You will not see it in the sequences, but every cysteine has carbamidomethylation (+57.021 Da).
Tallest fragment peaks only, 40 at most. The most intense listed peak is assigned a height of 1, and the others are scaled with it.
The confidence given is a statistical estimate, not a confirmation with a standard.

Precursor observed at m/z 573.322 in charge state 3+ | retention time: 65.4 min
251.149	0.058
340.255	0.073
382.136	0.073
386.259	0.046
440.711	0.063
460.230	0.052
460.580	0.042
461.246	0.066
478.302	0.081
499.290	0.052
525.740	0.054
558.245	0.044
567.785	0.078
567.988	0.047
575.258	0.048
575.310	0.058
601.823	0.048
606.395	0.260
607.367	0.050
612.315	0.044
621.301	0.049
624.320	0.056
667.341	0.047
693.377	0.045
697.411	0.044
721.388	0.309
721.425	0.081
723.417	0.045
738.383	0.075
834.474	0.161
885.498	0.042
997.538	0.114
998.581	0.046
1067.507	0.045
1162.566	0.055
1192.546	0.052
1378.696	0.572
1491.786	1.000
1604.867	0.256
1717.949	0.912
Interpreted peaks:
y4 478.302
y5 606.395
y6 721.425
y8²⁺ 499.290
y11 1378.696
y12 1491.786
y13 1604.867
b3 340.255
b6 721.388
b7 834.474
b8 997.538
b10-NH3²⁺ 612.315
prec 1717.949
internal IH 251.149
internal HED 382.136
Best hit: LLIHEDIYDKFIAK
ID confidence: 99%
PTMs: none | Molecular formula: C82H128N18O22 | Calculated mass: 1716.9451 Da | Intensity explained: 76% | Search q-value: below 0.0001 | Species: Flavobacterium johnsoniae | Measured neutral mass: 1716.944 Da

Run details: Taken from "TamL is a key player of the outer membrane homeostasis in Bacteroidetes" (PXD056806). Sample organism: Flavobacterium johnsoniae. Sample conditions: medium: CYE medium. Digest: trypsin. Measured on timsTOF Pro.